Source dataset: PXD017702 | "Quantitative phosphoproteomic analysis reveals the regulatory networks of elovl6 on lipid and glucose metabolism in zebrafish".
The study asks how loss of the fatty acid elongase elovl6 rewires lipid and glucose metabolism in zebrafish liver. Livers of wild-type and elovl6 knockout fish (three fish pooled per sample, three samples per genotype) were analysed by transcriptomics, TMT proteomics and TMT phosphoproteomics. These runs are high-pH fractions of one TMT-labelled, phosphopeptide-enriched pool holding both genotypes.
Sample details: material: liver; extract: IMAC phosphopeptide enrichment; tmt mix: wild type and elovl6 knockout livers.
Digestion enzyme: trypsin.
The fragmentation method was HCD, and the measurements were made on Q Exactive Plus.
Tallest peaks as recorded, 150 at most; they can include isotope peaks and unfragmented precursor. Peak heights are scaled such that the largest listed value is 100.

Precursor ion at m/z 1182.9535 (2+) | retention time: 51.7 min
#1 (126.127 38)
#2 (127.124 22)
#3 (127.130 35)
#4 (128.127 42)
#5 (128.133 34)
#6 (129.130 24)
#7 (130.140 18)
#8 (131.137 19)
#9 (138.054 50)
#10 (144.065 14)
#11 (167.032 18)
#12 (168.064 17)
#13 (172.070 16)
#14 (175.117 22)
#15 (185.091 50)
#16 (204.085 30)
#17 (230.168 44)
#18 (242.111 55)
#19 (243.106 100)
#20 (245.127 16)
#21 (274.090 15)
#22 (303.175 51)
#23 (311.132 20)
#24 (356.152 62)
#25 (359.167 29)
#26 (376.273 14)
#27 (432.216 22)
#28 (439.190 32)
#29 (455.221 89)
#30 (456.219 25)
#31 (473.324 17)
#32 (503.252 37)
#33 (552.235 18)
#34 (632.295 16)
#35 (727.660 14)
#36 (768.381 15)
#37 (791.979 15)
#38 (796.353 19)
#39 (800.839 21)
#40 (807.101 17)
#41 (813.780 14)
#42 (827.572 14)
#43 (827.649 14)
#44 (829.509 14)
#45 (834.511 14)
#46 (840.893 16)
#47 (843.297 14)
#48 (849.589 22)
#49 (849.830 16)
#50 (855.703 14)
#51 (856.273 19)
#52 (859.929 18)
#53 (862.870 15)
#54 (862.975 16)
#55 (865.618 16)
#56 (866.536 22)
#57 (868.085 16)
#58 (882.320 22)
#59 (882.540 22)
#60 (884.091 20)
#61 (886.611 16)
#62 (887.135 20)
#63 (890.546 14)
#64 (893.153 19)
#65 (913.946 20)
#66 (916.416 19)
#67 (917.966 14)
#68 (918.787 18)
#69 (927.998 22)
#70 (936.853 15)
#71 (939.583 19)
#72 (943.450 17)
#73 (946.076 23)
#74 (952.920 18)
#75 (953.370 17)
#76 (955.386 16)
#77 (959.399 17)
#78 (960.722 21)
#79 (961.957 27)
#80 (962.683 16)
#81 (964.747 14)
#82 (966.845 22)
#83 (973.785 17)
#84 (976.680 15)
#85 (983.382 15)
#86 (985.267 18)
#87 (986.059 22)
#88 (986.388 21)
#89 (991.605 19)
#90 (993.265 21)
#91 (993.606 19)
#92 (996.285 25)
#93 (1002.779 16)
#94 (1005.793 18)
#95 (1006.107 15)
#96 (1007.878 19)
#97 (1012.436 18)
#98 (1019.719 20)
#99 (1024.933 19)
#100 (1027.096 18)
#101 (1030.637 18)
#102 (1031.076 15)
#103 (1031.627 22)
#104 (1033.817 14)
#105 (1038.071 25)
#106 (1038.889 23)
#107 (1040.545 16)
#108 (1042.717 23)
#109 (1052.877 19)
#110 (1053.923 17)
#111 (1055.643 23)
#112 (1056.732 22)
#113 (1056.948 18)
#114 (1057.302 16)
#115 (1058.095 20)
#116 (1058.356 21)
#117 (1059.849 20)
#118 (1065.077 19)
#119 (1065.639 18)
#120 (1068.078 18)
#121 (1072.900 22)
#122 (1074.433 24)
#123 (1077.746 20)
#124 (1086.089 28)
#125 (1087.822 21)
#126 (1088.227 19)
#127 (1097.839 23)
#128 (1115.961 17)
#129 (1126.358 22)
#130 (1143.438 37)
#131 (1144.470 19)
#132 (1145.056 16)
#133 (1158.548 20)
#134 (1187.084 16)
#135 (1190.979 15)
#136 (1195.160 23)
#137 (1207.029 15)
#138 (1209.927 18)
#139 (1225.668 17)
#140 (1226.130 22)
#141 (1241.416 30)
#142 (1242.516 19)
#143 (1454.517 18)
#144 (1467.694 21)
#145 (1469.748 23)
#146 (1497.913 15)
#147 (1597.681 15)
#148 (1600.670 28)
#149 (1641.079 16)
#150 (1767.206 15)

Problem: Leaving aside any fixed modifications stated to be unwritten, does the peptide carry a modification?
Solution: Yes - acetylation on the N-terminus, phosphorylation on S11 and phosphorylation on S13.

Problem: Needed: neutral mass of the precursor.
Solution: From (m/z − 1.00728) × 2 we get 2363.892 Da.

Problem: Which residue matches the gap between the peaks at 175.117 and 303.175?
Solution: The step is 128.058; glutamine (Q) has residue mass 128.059 and matches it.

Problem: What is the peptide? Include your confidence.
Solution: (+42.01)-AAGNVNPFNVS(+79.97)DS(+79.97)EEEAEQR (0.99)

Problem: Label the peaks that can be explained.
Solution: 126.127 tag reporter, 127.124 tag reporter, 127.130 tag reporter, 128.127 tag reporter, 128.133 tag reporter, 129.130 tag reporter, 130.140 tag reporter, 131.137 tag reporter, 175.117 y1, 185.091 b2, 242.111 b3, 243.106 internal AGN, 303.175 y2, 356.152 b4, 359.167 internal NPF, 432.216 y3, 455.221 b5, 503.252 y4, 552.235 b6-NH3, 632.295 y5, 796.353 b8-NH3, 849.830 y14-H3PO4²⁺, 959.399 y8-H3PO4, 1241.416 y10-H3PO4, 1454.517 y12-H3PO4

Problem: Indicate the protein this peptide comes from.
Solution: RAB11-binding protein RELCH homolog (relch, Q6P6Y1), residues 2 to 21.

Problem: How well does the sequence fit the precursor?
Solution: m/z (calc) = 1182.9545; error = -0.8 ppm.